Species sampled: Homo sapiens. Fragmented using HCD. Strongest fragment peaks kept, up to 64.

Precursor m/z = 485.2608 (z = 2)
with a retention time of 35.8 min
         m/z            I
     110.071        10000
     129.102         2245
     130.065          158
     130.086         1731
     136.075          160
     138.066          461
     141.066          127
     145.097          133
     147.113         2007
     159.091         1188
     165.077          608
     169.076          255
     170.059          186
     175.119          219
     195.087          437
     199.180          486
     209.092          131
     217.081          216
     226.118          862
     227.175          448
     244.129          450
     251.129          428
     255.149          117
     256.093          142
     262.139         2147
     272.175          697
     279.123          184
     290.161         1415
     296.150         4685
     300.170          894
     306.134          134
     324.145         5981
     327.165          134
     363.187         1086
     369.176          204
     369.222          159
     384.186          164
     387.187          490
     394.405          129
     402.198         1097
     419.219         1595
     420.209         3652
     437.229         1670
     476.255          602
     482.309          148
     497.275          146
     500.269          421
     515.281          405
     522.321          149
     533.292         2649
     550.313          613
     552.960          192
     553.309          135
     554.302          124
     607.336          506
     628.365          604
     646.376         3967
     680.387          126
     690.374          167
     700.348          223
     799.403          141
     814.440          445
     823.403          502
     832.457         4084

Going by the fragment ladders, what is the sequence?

The neutral mass calculated from the precursor m/z 485.2608 and charge 2+ is 968.507 Da.

y-ion series, C-terminus onward, starting at 19.018 (water plus a proton):
y1 147.113: +128.095 = K
y2 262.139: +115.026 = D
y3 363.187: +101.048 = T
y4 420.209: +57.022 = G
y5 533.292: +113.083 = L/I
y6 646.376: +113.084 = L/I
y7 832.457: +186.081 = W
From the final y ion to the whole peptide (MH+): 137.06 = H

The b-ion series, read from the N-terminus, with a start of 1.007 (one proton):
b2 324.145: +323.138 = a gap, perhaps H + W
b3 437.229: +113.084 = L/I
b4 550.313: +113.084 = L/I
b5 607.336: +57.023 = G
b7 823.403: +216.067 = a gap, perhaps D + T, or E + S
From: last b ion; to: whole peptide (MH+ - H2O); difference: 128.10 = K

The peptide in the match is HWLIGTDK, at 968.508 Da by calculation. The ladders do not distinguish L from I.

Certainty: high, 99%
Marked peaks: y1 = 147.113; y2 = 262.139; y3 = 363.187; y4 = 420.209; y5 = 533.292; y6 = 646.376; y7 = 832.457; b2 = 324.145; b3 = 437.229; b4 = 550.313; b5 = 607.336; b7 = 823.403; y1-H2O = 129.102; y1-NH3 = 130.086; y2-H2O = 244.129; y4-H2O = 402.198; y5-H2O = 515.281; y6-H2O = 628.365; y7-H2O = 814.440; b2-H2O = 306.134; b3-H2O = 419.219; b6-H2O = 690.374; a2 = 296.150; a4 = 522.321; precursor-H2O 2+ = 476.255; LI-CO internal = 199.180; TD internal = 217.081; LI internal = 227.175; WL-CO internal = 272.175; WL internal = 300.170; IGTD internal = 387.187; imm(H) = 110.071; imm(W) = 159.091